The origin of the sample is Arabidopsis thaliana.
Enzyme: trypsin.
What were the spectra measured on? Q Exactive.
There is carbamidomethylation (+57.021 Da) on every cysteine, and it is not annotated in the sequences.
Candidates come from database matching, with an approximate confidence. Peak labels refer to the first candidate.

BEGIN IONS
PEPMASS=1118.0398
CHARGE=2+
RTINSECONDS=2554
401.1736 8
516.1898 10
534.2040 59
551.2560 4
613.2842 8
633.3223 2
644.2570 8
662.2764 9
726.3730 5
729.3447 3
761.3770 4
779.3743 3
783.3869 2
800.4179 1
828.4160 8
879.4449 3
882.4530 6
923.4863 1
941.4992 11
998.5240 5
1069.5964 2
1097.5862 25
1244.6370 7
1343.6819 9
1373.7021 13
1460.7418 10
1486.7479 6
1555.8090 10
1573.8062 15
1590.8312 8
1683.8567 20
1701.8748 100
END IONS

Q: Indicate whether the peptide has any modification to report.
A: None to report.

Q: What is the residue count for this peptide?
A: 21 residues long.

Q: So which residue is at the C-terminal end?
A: The residue is aspartate (D).

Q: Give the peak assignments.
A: [(516.1898, "y(5)-H2O"), (534.2040, "y(5)"), (613.2842, "PETGEV internal"), (644.2570, "y(6)-H2O"), (729.3447, "b(7)"), (800.4179, "a(8)"), (828.4160, "b(8)"), (923.4863, "b(9)-H2O"), (941.4992, "b(9)"), (998.5240, "b(10)"), (1069.5964, "a(11)"), (1097.5862, "b(11)"), (1244.6370, "b(12)"), (1373.7021, "b(13)"), (1460.7418, "b(14)"), (1555.8090, "b(15)-H2O"), (1573.8062, "b(15)"), (1683.8567, "b(16)-H2O"), (1701.8748, "b(16)")]

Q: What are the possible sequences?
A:
- SKPETGEVIGVFESLQPSDTD | confident, 99%

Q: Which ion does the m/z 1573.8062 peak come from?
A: You are looking at b(15) at m/z 1573.8062, which corresponds to the first 15 residues (SKPETGEVIGVFESL), charge 1+.

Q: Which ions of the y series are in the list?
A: y5.

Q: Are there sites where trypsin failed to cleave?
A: There are none.